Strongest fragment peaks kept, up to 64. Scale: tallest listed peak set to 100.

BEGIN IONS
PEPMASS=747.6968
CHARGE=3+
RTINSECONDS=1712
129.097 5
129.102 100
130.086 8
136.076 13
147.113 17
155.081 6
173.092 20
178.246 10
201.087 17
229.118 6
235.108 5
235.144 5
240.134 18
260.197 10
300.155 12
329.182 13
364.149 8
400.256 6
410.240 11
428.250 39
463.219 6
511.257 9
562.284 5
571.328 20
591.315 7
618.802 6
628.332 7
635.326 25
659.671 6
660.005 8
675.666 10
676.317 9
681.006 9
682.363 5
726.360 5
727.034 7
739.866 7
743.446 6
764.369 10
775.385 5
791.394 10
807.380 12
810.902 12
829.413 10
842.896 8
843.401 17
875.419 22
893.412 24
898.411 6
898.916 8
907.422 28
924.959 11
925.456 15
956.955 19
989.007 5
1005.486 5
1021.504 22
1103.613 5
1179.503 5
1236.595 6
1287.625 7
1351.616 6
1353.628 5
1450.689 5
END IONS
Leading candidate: AEKVEAYVDNTKEEPM(ox)MLK
Confidence in the match: 60%
Alternative assignments: AEKVEAYVDNTKEEPMM(ox)LK 35%
The doubt is over which residue is modified.
Peaks accounted for under the best match:
y1-H2O	129.102
y1-NH3	130.086
imm(Y)	136.076
y1	147.113
a2	173.092
b2	201.087
int. VE	229.118
int. AY	235.108
y2	260.197
int. VEA	300.155
b3	329.182
int. EAY	364.149
a4	400.256
b4-H2O	410.240
b4	428.250
int. VEAY	463.219
y8++	511.257
y5-CH4SO	571.328
y10++	618.802
b6	628.332
y5	635.326
y11++	676.317
y17+++	681.006
prec-CH4SO+++	726.360
y6	764.369
y13-CH4SO++	775.385
b7	791.394
y13++	807.380
y14-CH4SO++	810.902
y7-CH4SO	829.413
y14++	842.896
b15-H2O++	843.401
y15-CH4SO++	875.419
y7	893.412
y15-H2O++	898.411
y15-NH3++	898.916
y15++	907.422
y16-CH4SO++	924.959
y16-CH4SO++ M+1	925.456
y16++	956.955
b9	1005.486
y8	1021.504
y10	1236.595
y11-CH4SO	1287.625
y11	1351.616
y12	1450.689

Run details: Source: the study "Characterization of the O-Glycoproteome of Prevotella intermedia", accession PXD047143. Material from Prevotella intermedia ATCC 25611 = DSM 20706 was analysed. Recorded for this sample: strain: ATCC 25611. Protein digestion was performed with trypsin. Note that the instrument was Orbitrap Fusion Lumos.